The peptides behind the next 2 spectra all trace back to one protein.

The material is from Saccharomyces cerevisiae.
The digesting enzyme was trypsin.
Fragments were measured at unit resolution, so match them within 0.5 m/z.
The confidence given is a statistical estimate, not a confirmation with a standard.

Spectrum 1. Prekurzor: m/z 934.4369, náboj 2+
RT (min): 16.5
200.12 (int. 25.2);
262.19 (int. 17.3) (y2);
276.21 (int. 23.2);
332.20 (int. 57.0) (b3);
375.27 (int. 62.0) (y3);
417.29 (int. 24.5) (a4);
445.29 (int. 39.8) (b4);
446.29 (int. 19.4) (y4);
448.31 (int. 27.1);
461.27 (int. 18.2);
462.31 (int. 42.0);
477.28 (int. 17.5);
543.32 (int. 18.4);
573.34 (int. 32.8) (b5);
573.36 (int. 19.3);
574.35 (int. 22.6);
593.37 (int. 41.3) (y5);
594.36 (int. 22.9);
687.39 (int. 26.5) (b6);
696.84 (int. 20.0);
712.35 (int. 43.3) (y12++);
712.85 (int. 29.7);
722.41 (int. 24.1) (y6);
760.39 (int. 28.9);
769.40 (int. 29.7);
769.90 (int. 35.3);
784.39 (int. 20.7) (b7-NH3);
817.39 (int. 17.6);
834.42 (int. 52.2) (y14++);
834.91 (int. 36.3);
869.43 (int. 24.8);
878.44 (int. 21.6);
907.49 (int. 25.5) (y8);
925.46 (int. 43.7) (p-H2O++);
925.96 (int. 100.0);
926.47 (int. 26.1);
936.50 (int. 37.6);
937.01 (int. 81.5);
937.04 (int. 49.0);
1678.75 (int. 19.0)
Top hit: ISMIQNNC(cam)GQEFALDK - 0.99

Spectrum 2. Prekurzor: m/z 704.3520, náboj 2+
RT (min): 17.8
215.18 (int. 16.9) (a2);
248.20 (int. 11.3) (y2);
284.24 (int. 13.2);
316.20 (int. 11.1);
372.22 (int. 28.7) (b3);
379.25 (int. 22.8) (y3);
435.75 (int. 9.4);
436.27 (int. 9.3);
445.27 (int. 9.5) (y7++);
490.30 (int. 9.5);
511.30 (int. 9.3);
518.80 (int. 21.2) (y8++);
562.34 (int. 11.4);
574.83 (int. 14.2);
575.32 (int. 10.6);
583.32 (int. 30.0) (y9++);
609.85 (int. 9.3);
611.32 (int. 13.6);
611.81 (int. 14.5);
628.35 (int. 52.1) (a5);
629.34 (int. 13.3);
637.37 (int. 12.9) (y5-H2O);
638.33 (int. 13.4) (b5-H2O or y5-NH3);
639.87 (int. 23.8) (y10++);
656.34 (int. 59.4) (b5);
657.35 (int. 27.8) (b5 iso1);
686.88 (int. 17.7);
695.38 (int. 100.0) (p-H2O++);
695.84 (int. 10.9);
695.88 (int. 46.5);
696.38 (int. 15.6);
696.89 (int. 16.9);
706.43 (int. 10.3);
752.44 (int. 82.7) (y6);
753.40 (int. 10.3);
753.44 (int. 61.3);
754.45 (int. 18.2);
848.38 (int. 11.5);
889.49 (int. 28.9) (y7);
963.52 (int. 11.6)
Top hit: ELEFHPYLMTK - 0.99

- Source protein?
  Triacylglycerol lipase 5 (TGL5, Q12043).

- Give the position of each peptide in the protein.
  ELEFHPYLMTK (452-462), ISMIQNNCGQEFALDK (514-529).

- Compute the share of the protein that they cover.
  They cover 4% of the protein, 27 of its 749 residues.